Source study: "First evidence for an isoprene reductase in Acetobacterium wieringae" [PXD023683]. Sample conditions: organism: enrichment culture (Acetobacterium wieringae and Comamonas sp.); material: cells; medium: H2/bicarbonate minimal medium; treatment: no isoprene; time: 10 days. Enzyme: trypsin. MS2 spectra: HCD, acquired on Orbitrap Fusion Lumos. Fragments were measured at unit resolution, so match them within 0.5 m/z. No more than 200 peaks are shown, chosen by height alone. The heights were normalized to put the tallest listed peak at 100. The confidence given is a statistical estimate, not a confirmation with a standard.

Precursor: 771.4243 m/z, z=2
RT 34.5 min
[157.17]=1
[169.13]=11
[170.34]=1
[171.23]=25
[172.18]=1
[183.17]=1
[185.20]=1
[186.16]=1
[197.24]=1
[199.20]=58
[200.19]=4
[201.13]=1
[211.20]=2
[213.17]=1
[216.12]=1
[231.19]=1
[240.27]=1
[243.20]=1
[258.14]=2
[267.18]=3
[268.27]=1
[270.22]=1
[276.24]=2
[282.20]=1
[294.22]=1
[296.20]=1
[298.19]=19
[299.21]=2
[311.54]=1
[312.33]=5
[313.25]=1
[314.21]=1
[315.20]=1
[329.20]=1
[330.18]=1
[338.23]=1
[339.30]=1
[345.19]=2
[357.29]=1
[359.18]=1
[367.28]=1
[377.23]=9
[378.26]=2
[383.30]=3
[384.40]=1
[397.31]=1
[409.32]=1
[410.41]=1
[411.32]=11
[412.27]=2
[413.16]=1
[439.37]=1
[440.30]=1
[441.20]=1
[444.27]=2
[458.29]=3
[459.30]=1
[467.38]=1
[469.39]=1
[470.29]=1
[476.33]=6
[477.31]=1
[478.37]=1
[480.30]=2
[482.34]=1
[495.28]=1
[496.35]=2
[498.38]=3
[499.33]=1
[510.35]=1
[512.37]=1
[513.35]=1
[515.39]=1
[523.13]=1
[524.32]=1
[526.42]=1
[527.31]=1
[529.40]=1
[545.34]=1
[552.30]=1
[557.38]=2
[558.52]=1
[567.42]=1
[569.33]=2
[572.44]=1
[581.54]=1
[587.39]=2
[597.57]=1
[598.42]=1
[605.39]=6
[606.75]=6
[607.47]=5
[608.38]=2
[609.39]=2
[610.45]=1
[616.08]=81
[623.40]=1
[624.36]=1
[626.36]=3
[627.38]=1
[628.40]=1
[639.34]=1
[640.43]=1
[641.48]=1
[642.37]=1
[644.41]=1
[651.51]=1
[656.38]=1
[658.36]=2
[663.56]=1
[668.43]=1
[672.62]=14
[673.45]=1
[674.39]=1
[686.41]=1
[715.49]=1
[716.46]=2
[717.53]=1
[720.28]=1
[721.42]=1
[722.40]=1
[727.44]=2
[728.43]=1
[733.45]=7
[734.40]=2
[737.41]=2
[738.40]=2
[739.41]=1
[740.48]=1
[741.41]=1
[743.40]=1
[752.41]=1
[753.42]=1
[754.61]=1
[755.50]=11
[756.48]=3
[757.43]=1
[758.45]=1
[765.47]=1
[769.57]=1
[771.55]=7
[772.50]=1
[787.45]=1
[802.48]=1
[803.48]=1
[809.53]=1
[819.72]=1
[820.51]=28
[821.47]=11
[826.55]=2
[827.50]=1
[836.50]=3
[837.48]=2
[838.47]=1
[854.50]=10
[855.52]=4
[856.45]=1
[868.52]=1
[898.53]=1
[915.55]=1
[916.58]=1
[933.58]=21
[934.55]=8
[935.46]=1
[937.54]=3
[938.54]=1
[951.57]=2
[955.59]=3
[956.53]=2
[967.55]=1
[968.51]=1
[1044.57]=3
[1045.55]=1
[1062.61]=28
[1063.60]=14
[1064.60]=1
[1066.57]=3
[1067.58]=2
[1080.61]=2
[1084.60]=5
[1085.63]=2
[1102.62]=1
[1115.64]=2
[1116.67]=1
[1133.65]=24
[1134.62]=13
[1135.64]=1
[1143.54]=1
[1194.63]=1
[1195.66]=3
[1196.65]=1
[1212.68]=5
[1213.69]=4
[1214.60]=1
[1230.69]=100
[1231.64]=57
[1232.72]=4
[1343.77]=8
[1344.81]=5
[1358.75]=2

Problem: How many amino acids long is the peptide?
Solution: It has 14 residues.

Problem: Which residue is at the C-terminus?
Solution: The residue is lysine (K).

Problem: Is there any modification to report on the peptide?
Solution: Modifications to report: none.

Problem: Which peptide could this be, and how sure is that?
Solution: VVIPAELSQEVTEK 99%

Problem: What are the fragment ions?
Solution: 171.23 -> a2 | 199.20 -> b2 | 258.14 -> y2-H2O | 312.33 -> b3 | 377.23 -> y3 | 378.26 -> y3 13C | 476.33 -> y4 | 477.31 -> y4 13C | 587.39 -> y5-H2O | 605.39 -> y5 | 609.39 -> b6 | 610.45 -> b6 13C | 616.08 -> y11^2+ | 672.62 -> y12^2+ | 716.46 -> y6-NH3 | 717.53 -> y6-NH3 13C | 733.45 -> y6 | 734.40 -> y6 13C | 820.51 -> y7 | 821.47 -> y7 13C | 933.58 -> y8 | 934.55 -> y8 13C | 937.54 -> b9 | 938.54 -> b9 13C | 1044.57 -> y9-H2O | 1045.55 -> y9-H2O 13C | 1062.61 -> y9 | 1063.60 -> y9 13C | 1066.57 -> b10 | 1067.58 -> b10 13C | 1133.65 -> y10 | 1134.62 -> y10 13C | 1212.68 -> y11-H2O | 1230.69 -> y11 | 1231.64 -> y11 13C | 1343.77 -> y12 | 1344.81 -> y12 13C

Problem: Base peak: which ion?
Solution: What appears at m/z 1230.69 is y11, namely the last 11 residues (PAELSQEVTEK), charge 1+.